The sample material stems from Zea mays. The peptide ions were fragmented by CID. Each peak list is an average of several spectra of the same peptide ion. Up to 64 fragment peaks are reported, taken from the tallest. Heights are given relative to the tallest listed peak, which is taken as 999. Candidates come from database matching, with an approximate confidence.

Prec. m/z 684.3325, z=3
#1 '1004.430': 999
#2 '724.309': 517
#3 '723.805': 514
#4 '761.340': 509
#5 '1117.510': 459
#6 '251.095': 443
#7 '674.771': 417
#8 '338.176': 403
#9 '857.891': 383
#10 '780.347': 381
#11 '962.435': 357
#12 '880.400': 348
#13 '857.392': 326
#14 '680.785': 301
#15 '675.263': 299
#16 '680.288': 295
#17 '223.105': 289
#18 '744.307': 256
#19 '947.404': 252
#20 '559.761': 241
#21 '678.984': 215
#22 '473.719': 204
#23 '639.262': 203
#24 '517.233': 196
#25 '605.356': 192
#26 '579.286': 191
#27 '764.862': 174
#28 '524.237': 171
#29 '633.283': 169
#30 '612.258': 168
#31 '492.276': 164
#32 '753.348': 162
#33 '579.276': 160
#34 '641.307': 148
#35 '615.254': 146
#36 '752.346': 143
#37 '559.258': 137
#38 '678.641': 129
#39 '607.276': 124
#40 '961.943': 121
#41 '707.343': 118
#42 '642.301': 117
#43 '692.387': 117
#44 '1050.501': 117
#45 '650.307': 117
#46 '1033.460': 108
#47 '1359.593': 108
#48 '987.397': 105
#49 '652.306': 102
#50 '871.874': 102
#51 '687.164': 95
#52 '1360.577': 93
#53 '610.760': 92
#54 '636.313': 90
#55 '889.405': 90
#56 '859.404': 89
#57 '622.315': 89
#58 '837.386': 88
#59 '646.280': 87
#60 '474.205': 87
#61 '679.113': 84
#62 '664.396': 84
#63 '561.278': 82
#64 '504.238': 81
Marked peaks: 338.176 -> y2; 524.237 -> y4; 639.262 -> y5; 752.346 -> y6; 889.405 -> y7; 473.719 -> y8++; 1033.460 -> y9; 517.233 -> y9++; 1359.593 -> y12; 680.288 -> y12++; 723.805 -> y13++; 780.347 -> y14++; 880.400 -> y16++; 961.943 -> y17++; 492.276 -> b4; 605.356 -> b5; 692.387 -> b6; 650.307 -> b12++; 857.392 -> b16++; 871.874 -> y16-NH3++; 641.307 -> b12-H2O++; 664.396 -> a6; 678.641 -> precursor-NH3+++; 678.984 -> precursor-NH3+++ isotope; 680.785 -> y12++ isotope; 724.309 -> y13++ isotope; 857.891 -> b16++ isotope; 1360.577 -> y12 isotope
ID: KYSIISPNDSGHLDADYR
Match probability: 0.99
Other candidates: none found
Modified residues: none; Monoisotopic mass: 2049.9756 Da; Share of listed intensity explained: 45%; Cleavages seen: 12 of 17; Residues whose order the peaks leave open: S3-I4, P7-D9, A15-D16, Y17-R18